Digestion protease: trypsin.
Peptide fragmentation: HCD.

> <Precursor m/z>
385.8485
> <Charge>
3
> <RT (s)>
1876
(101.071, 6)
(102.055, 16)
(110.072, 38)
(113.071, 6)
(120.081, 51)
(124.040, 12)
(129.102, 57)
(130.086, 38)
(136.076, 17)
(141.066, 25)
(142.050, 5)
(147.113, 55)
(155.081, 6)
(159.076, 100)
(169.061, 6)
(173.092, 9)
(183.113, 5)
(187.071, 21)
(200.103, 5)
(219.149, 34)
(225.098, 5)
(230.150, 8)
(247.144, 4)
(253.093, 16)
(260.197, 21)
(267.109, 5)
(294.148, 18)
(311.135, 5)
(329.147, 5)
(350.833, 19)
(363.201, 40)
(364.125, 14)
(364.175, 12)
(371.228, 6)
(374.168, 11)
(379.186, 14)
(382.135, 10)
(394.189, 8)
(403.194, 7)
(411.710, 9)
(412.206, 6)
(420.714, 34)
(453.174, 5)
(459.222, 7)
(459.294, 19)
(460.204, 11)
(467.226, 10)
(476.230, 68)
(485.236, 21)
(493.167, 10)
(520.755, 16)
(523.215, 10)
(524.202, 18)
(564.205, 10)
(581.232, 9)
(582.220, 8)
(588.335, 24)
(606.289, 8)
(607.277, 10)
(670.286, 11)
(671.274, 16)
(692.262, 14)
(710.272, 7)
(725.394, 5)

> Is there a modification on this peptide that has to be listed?
Yes: deamidation on N4.

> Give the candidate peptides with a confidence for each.
DAEN(deam)HEAQLK, firm, 99%

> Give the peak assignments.
y(1) (147.113), y(2) (260.197), y(4) (459.294), y(4)++ (230.150), y(5) (588.335), y(6) (725.394), y(6)++ (363.201), y(7)++ (420.714), y(8)++ (485.236), y(9)++ (520.755), b(2) (187.071), y(1)-H2O (129.102), y(1)-NH3 (130.086), y(3)-NH3 (371.228), y(7)-H2O++ (411.710), y(8)-H2O++ (476.230), b(2)-H2O (169.061), a(2) (159.076), AQ internal (200.103), N(deam)H-CO internal (225.098), N(deam)H internal (253.093), HE internal (267.109), EAQ-H2O internal (311.135), EAQ internal (329.147), EN(deam)H-H2O internal (364.125), EN(deam)H internal (382.135), AEN(deam)H internal (453.174), immonium Q (101.071), immonium E (102.055), immonium H (110.072)

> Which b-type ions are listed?
b2.